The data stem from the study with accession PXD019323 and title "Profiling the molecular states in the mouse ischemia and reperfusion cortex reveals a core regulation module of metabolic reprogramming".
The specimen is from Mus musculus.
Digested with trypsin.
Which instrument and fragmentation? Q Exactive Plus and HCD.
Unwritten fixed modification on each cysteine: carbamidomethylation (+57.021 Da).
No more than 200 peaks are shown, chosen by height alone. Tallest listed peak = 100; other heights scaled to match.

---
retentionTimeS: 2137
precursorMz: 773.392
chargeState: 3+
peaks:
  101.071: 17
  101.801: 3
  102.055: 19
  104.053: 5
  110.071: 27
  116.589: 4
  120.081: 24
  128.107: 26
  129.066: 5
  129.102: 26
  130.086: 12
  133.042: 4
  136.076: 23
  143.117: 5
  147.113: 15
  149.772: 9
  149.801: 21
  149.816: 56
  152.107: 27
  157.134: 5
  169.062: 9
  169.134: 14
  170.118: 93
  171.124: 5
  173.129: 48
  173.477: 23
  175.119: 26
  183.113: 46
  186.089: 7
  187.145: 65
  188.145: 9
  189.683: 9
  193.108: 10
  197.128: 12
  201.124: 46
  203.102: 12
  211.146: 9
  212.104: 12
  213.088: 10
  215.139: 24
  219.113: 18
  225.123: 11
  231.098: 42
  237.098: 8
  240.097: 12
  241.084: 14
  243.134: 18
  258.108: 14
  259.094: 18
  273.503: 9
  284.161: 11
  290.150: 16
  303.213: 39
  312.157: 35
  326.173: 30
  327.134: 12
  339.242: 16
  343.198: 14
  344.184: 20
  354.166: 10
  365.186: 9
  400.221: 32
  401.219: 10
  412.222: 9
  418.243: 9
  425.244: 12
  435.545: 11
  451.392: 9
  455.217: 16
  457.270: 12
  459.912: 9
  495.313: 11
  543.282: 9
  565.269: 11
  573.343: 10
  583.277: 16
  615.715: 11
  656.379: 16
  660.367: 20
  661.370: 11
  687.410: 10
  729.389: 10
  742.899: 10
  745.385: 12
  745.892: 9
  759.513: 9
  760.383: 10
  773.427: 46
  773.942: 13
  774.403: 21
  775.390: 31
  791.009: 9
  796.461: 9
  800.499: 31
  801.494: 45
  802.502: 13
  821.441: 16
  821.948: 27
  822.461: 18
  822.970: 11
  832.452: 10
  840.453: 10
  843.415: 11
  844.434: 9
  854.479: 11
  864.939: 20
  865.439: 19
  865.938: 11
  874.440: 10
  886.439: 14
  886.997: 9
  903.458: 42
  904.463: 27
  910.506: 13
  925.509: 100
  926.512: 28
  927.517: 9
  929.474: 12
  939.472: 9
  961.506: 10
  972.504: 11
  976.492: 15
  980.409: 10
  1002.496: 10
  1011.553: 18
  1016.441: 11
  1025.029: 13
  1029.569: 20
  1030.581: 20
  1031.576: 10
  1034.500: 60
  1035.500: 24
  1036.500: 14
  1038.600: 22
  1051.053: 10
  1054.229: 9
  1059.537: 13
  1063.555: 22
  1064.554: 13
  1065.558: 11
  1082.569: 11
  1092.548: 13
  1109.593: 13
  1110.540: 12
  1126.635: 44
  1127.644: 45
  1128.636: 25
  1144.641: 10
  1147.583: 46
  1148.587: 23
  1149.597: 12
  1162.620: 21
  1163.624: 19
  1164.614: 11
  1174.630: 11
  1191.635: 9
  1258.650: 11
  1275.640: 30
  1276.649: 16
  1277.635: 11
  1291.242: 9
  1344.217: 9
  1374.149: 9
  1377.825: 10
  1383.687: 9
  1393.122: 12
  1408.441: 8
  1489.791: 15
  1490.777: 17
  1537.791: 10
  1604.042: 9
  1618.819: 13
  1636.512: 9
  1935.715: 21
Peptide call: VTELEQEK[hydroxyisobutyryl]QLMQDELDRK
Match probability: 90%
Next best: none close
Modified residues: hydroxyisobutyrylation on K8; Elemental formula: C97H164N26O37S; Monoisotopic mass: 2317.1471 Da; Bond coverage: 12 of 17; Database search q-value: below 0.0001; Protein: Unconventional myosin-Va (Myo5a, Q99104); Residues: 1162-1179; Species: Mus musculus
Identified fragments: {"1034.500": "y8+", "173.129": "a2+", "1147.583": "y9+", "183.113": "b2-H2O+", "201.124": "b2+", "903.458": "y7+", "303.213": "y2+", "312.157": "b3-H2O+", "775.390": "y6+", "1275.640": "y10+", "326.173": "internal TEL-H2O", "904.463": "y7+ iso1", "129.102": "y1-H2O+", "1035.500": "y8+ iso1", "1148.587": "y9+ iso1", "864.939": "y13-H2O++", "344.184": "internal TEL", "660.367": "y5+", "102.055": "Imm-E", "865.439": "y13-H2O++ iso1", "101.071": "Imm-Q", "1276.649": "y10+ iso1", "147.113": "y1+", "1489.791": "y11+", "1036.500": "y8+ iso2", "886.439": "y7-NH3+", "1618.819": "y12+", "1059.537": "y16++", "130.086": "y1-NH3+", "745.385": "y11++", "425.244": "b4-H2O+", "1149.597": "y9+ iso2", "661.370": "y5+ iso1", "865.938": "y13-H2O++ iso2", "401.219": "y3-NH3+", "418.243": "y3+", "745.892": "y11++ iso1", "104.053": "Imm-M"}